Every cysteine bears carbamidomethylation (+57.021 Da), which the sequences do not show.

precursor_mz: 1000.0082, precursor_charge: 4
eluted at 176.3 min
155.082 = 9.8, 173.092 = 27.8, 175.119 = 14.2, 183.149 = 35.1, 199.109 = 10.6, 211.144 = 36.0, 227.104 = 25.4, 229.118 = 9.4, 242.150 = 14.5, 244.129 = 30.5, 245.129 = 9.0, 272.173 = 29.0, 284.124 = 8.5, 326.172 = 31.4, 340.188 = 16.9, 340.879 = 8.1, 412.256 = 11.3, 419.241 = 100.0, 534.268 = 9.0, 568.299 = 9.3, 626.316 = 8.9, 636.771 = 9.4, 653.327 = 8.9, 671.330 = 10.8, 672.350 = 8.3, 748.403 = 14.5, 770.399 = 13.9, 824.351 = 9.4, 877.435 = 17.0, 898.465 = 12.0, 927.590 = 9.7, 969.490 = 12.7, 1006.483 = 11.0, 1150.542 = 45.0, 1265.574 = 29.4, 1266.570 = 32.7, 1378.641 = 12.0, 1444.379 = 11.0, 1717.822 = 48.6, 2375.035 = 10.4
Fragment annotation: 175.119 = y1 +R; 272.173 = y2 +P; 419.241 = y3 +F; 534.268 = y4 +D; 748.403 = y6 +TL; 877.435 = y7 +E; 1006.483 = y8 +E; 1150.542 = y10 +GS; 1265.574 = y11 +D; 1378.641 = y12 +I; 1717.822 = y15 +PLE; 173.092 = b2 +TA; 244.129 = b3 +A; 671.330 = b7; 770.399 = b8 +V; 898.465 = b10 +GA; 969.490 = b11 +A; 155.082 = b2-H2O; 653.327 = b7-H2O; 183.149 = int PL-CO; 199.109 = int PE-CO; 211.144 = int PL; 227.104 = int PE; 229.118 = int LD; 242.150 = int LQ; 245.129 = int FP; 284.124 = int GPE; 326.172 = int PEV; 340.188 = int PLE; 412.256 = int VLQA; 568.299 = int PLEID; 1266.570 = y11 iso1
Putative IDs: {"TAALDQAVGAAVTSMGPEVVLQAVPLEIDGSEETLDFPR": "90%"}
Mods: none; Theoretical neutral mass: 3996.0038 Da; Precursor error: -0.0 ppm; Matched intensity: 90%; Backbone bonds with an ion: 17 of 38; From protein: RRP12-like protein (RRP12, Q5JTH9); Species: Homo sapiens; Measured neutral mass: 3996.004 Da; Order taken from the database: T1-A2, L4-A7, G9-A10, V12-V24, P25-E27, G30-S31, T34-L35

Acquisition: Source species: Homo sapiens. Sample details: strain: HEK-293; material: cells. Precursor fragmentation: HCD.